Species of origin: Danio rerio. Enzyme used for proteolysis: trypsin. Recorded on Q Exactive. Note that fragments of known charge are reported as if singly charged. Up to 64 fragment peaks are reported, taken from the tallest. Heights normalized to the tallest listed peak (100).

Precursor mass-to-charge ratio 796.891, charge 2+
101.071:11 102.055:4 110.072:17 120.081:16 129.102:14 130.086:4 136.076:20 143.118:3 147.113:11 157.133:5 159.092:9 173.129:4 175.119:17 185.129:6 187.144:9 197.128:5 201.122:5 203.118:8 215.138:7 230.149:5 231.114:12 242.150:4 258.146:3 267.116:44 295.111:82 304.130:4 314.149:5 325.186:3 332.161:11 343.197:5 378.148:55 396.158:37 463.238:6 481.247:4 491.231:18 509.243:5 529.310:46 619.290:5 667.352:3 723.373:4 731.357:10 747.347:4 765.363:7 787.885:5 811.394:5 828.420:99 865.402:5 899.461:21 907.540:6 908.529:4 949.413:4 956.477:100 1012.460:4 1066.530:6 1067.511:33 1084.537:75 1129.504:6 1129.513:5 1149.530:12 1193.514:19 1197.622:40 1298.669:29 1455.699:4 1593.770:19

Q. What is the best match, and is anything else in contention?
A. M[+15.9949]FTIQGAPSDSGPLR (prob. 99%)

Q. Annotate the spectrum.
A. y_10 (956.477), y_8 (828.420), b_2 (295.111), y_11 (1084.537), b_3-H2O (378.148), y_5 (529.310), a_2 (267.116), y_12 (1197.622), b_3 (396.158), y_11-NH3 (1067.511), y_13 (1298.669), y_9 (899.461), b_4-H2O (491.231), y_1 (175.119), imm(F) (120.081), b_2-CH4SO (231.114), imm(Q) (101.071), b_3-CH4SO (332.161), internal TI-CO (187.144), internal TI (215.138), b_7 (765.363), y_11-H2O (1066.530), internal TI-H2O (197.128), precursor-H2O++ (787.885), b_5-H2O (619.290), y_8-NH3 (811.394), b_4 (509.243), internal TIQ (343.197), a_4 (481.247), internal IQ (242.150), b_7-H2O (747.347), y_14++ (723.373), internal TIQ-H2O (325.186)